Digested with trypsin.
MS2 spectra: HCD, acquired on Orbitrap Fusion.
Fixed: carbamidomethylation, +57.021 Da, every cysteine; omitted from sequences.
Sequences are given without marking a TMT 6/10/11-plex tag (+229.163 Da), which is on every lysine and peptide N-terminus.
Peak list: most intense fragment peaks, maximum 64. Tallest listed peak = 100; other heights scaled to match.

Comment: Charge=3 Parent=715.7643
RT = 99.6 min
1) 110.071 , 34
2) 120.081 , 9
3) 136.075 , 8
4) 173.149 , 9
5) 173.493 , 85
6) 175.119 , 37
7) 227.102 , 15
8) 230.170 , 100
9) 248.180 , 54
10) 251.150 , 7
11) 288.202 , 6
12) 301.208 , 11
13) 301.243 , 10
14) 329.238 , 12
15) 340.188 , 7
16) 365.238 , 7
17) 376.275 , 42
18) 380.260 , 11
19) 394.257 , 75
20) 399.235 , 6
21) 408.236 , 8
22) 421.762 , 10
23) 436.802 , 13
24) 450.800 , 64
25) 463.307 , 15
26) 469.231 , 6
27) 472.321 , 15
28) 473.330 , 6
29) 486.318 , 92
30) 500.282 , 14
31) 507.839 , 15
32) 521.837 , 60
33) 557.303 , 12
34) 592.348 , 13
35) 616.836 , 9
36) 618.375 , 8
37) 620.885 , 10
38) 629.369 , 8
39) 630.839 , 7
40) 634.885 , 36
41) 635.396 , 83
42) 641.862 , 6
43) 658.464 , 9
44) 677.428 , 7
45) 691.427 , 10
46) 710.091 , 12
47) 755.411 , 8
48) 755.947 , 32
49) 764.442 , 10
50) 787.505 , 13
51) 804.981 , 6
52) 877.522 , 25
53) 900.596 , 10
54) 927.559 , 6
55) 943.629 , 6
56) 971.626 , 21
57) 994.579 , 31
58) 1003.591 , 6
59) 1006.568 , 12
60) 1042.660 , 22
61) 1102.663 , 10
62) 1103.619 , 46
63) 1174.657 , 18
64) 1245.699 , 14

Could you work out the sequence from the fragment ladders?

From precursor m/z 715.7643 and charge 3+, the neutral mass comes to 2144.271 Da.

From a start of water plus a proton (19.018), the y ions read from the C-terminal end:
y1 175.119: +156.101 = R
y2 288.202: +113.083 = L/I
y(n) 635.396: +347.194 = a gap, left open
y(n) 764.442: +129.046 = E
y(n) 877.522: +113.080 = L/I
y(n) 1006.568: +129.046 = E
y(n) 1103.619: +97.051 = P
y(n) 1174.657: +71.038 = A
y(n) 1245.699: +71.042 = A
Last y -> MH+ (whole peptide): 899.58 = a gap, left open

Reading the b ions from the N-terminus, with a proton (1.007) as the start:
b1 301.208: +300.201 = A with the terminal +229.16
b2 658.464: +357.256 = K(+229.16)
b3 787.505: +129.041 = E
b4 900.596: +113.091 = L/I
b5 971.626: +71.030 = A
b6 1042.660: +71.034 = A

These steps get as far as AKELAAPELE[347.194]LR, leaving the gaps open. L = Leu or Ile.

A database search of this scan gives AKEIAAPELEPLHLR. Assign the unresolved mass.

The gap of 347.194 is PLH, calculated 347.196.
The peptide's calculated mass is 2144.272 Da.

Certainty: 99%
Matched peaks: 110.071 immonium H | 175.119 y1 | 227.102 int PE | 230.170 tag ion | 251.150 int LH | 288.202 y2 | 301.208 b1 | 340.188 int PEL | 394.257 b3++ | 408.236 y3-NH3 | 450.800 b4++ | 469.231 int PELE | 486.318 b5++ | 521.837 b6++ | 618.375 y5-NH3 | 634.885 b8++ | 635.396 y5 | 658.464 b2 | 691.427 b9++ | 710.091 precursor-NH3+++ | 755.947 b10++ | 764.442 y6 | 787.505 b3 | 877.522 y7 | 900.596 b4 | 943.629 a5 | 971.626 b5 | 1006.568 y8 | 1042.660 b6 | 1103.619 y9 | 1174.657 y10 | 1245.699 y11